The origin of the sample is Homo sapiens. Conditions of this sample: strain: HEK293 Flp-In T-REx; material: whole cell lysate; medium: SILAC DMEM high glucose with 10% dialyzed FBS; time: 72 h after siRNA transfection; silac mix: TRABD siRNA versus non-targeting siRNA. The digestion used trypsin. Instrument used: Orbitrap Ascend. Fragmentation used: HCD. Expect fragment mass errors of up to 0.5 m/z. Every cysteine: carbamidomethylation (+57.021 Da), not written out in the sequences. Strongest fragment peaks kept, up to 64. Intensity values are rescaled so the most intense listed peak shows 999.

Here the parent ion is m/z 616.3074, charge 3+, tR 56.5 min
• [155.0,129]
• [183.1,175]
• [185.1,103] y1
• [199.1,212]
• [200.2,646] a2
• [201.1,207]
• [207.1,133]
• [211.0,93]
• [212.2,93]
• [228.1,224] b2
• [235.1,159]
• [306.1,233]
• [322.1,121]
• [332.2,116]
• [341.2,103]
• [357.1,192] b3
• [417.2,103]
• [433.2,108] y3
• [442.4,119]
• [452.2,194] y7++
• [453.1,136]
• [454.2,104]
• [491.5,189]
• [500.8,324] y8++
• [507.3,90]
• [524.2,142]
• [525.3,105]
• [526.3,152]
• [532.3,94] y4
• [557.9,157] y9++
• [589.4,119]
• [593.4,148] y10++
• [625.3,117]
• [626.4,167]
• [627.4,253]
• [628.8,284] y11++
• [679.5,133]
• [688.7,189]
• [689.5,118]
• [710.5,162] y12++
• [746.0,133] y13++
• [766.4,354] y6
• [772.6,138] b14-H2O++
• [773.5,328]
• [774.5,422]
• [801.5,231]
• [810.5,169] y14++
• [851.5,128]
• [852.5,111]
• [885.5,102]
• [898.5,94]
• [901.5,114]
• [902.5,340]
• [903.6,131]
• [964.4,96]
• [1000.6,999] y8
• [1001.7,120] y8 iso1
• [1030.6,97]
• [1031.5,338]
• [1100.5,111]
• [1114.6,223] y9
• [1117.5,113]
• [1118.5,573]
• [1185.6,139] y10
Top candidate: NLEAYAANPHSFVFTR[Label:13C(6)15N(4)]
Estimated probability: 99%
Formula: C78[13C]6H121N19[15N]4O24
Share of listed intensity explained: 40%
Bond coverage: 12 of 15
Source protein: Suppressor of SWI4 1 homolog (PPAN, Q9NQ55)
Location: 21-36
Species: Homo sapiens
Measured neutral mass: 1845.900 Da
Residues whose order the peaks leave open: N1-L2, S11-F12, F14-T15